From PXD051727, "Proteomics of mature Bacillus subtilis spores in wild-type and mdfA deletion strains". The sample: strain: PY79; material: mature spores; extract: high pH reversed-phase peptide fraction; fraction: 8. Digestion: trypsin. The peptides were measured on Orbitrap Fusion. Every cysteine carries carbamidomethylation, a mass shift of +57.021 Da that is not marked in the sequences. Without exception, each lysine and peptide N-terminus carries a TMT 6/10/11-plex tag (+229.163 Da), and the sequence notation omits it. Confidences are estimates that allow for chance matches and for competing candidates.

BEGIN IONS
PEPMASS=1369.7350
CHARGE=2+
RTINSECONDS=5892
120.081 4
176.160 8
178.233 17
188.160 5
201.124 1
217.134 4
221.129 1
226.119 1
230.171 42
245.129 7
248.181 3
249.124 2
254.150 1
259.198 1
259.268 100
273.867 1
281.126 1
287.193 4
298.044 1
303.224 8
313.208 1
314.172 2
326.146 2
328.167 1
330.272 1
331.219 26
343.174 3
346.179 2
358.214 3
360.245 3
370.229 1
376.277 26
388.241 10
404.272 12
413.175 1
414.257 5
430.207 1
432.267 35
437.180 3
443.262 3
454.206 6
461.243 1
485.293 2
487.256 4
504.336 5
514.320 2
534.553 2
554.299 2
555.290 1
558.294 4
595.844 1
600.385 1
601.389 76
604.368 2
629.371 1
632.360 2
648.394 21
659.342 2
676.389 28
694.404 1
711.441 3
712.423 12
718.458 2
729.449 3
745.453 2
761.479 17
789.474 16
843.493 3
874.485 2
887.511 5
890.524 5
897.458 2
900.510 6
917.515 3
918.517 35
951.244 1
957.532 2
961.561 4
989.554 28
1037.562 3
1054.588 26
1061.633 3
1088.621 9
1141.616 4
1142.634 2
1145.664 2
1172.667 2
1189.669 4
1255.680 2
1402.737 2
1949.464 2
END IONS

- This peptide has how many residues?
  Residues: 21.

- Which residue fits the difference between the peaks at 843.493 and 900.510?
  A difference of 57.017 is observed; it matches glycine (G), residue mass 57.021.

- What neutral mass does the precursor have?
  Computed: 2737.455 Da. Method: (m/z − 1.00728) × 2.

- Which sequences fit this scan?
  1) TTPFIEAVTFFNSPGGNQPQK (99%)

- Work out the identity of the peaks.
  376.277 (y1), 504.336 (y2), 601.389 (y3), 729.449 (y4), 843.493 (y5), 900.510 (y6), 957.532 (y7), 1054.588 (y8), 1141.616 (y9), 1402.737 (y11), 331.219 (b1), 432.267 (b2), 676.389 (b4), 789.474 (b5), 918.517 (b6), 989.554 (b7), 1088.621 (b8), 1189.669 (b9), 711.441 (y4-H2O), 712.423 (y4-NH3), 1037.562 (y8-NH3), 414.257 (b2-H2O), 303.224 (a1), 404.272 (a2), 648.394 (a4), 761.479 (a5), 890.524 (a6), 961.561 (a7), 201.124 (internal VT), 217.134 (internal PF-CO), 221.129 (internal TF-CO), 226.119 (internal QP), 245.129 (internal PF), 249.124 (internal TF), 314.172 (internal IEA), 326.146 (internal PGGN), 328.167 (internal TPF-H2O), 346.179 (internal TPF), 358.214 (internal PFI), 454.206 (internal PGGNQ), 461.243 (internal FIEA), 487.256 (internal PFIE), 558.294 (internal PFIEA), 120.081 (imm(F)), 230.171 (cleaved tag)

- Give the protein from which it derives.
  Uncharacterized FAD-linked oxidoreductase YgaK (ygaK, Q796Y5), residues 284 to 304.

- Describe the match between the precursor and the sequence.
  The theoretical m/z is 1369.7313, which gives an error of +2.7 ppm.

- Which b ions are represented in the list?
  b1, b2, b4, b5, b6, b7, b8 and b9.

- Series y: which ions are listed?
  y1, y2, y3, y4, y5, y6, y7, y8, y9 and y11.